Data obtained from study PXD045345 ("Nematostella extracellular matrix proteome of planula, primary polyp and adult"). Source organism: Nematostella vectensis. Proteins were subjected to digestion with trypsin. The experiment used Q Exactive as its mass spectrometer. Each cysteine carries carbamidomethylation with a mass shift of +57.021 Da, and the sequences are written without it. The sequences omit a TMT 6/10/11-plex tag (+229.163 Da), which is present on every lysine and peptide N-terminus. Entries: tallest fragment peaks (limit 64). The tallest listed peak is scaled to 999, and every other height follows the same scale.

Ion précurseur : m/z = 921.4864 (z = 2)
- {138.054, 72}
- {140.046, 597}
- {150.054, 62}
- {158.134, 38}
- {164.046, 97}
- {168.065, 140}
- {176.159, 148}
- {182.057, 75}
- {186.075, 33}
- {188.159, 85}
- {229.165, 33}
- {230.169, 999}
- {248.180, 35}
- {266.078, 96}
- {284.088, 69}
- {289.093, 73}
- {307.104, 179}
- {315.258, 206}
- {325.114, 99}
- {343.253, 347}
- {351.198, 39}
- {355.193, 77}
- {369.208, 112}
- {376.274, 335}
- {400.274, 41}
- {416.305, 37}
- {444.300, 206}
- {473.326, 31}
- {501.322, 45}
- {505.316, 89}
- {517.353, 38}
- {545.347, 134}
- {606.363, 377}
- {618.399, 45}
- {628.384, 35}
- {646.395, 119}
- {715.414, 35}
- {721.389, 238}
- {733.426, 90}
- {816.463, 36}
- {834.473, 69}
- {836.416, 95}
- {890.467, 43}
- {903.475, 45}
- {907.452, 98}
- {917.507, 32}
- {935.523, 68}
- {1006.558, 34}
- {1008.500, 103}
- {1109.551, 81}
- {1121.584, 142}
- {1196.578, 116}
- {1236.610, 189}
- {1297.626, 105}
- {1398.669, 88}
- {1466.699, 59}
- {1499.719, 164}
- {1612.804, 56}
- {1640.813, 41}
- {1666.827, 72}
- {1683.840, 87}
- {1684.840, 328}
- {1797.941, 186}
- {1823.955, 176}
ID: LTTTSTTADDTEK
Confidence in the match: confident, 99%
PTMs: only the fixed ones
Elemental formula: C71[13C]8H134N16[15N]2O31
Theoretical neutral mass: 1840.9671 Da
Precursor error: -4.8 ppm
Bonds covered: 12 of 12
From protein: Uncharacterized protein (NEMVEDRAFT_v1g216713, A7SSC8)
Residues whose order the peaks leave open: none
Peak labels:
- {138.054, 72} = ?
- {140.046, 597} = ?
- {150.054, 62} = ?
- {158.134, 38} = ?
- {164.046, 97} = ?
- {168.065, 140} = ?
- {176.159, 148} = ?
- {182.057, 75} = ?
- {186.075, 33} = ?
- {188.159, 85} = ?
- {229.165, 33} = ?
- {230.169, 999} = intact tag
- {248.180, 35} = ?
- {266.078, 96} = ?
- {284.088, 69} = ?
- {289.093, 73} = ?
- {307.104, 179} = ?
- {315.258, 206} = a(1)
- {325.114, 99} = ?
- {343.253, 347} = b(1)
- {351.198, 39} = ?
- {355.193, 77} = ?
- {369.208, 112} = ?
- {376.274, 335} = y(1)
- {400.274, 41} = ?
- {416.305, 37} = a(2)
- {444.300, 206} = b(2)
- {473.326, 31} = ?
- {501.322, 45} = ?
- {505.316, 89} = y(2)
- {517.353, 38} = a(3)
- {545.347, 134} = b(3)
- {606.363, 377} = y(3)
- {618.399, 45} = a(4)
- {628.384, 35} = b(4)-H2O
- {646.395, 119} = b(4)
- {715.414, 35} = b(5)-H2O
- {721.389, 238} = y(4)
- {733.426, 90} = b(5)
- {816.463, 36} = b(6)-H2O
- {834.473, 69} = b(6)
- {836.416, 95} = y(5)
- {890.467, 43} = ?
- {903.475, 45} = ?
- {907.452, 98} = y(6)
- {917.507, 32} = b(7)-H2O
- {935.523, 68} = b(7)
- {1006.558, 34} = b(8)
- {1008.500, 103} = y(7)
- {1109.551, 81} = y(8)
- {1121.584, 142} = b(9)
- {1196.578, 116} = y(9)
- {1236.610, 189} = b(10)
- {1297.626, 105} = y(10)
- {1398.669, 88} = y(11)
- {1466.699, 59} = b(12)
- {1499.719, 164} = y(12)
- {1612.804, 56} = ?
- {1640.813, 41} = ?
- {1666.827, 72} = ?
- {1683.840, 87} = ?
- {1684.840, 328} = ?
- {1797.941, 186} = ?
- {1823.955, 176} = ?